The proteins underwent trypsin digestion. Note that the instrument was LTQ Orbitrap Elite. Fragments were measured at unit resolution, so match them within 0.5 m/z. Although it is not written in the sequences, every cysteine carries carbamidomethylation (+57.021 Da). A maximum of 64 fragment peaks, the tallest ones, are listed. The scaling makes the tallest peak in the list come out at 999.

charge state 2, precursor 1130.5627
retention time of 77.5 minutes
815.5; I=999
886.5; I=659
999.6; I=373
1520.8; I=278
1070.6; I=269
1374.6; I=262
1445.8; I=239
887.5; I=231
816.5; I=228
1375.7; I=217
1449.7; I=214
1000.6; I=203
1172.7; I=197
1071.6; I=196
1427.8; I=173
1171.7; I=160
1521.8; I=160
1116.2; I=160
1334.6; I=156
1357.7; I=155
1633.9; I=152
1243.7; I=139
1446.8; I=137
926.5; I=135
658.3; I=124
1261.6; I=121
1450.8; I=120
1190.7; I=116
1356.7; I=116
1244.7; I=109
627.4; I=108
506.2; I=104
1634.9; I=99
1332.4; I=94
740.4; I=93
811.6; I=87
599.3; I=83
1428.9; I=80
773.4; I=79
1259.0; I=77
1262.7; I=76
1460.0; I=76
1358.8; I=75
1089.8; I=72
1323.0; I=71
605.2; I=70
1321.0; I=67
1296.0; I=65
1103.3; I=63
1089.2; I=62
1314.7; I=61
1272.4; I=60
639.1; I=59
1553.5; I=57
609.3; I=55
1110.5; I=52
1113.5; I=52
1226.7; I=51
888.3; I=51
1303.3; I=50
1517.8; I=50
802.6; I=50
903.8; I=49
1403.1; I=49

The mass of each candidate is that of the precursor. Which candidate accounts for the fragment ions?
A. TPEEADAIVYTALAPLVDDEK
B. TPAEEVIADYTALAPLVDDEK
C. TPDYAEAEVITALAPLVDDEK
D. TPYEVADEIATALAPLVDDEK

B; TPAEEVIADYTALAPLVDDEK. Matched ions (b and y): 14 for A, 20 for B, 12 for C and 12 for D.

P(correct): 99%
Assigned peaks: y4 (506.2); a6 (599.3); y5 (605.2); b6-H2O (609.3); b6 (627.4); b7 (740.4); y7 (815.5); y7 M+1 (816.5); y8 (886.5); y8 M+1 (887.5); b9 (926.5); y9 (999.6); y9 M+1 (1000.6); y10 (1070.6); y10 M+1 (1071.6); y11 (1171.7); b11 (1190.7); b12-H2O (1243.7); b12-H2O M+1 (1244.7); b12 (1261.6); b12 M+1 (1262.7); y12 (1334.6); b13-H2O (1356.7); b13 (1374.6); b13 M+1 (1375.7); b14-H2O (1427.8); b14-H2O M+1 (1428.9); b14 (1445.8); b14 M+1 (1446.8); y13 (1449.7); y13 M+1 (1450.8); y14 (1520.8); y14 M+1 (1521.8); y15 (1633.9); y15 M+1 (1634.9)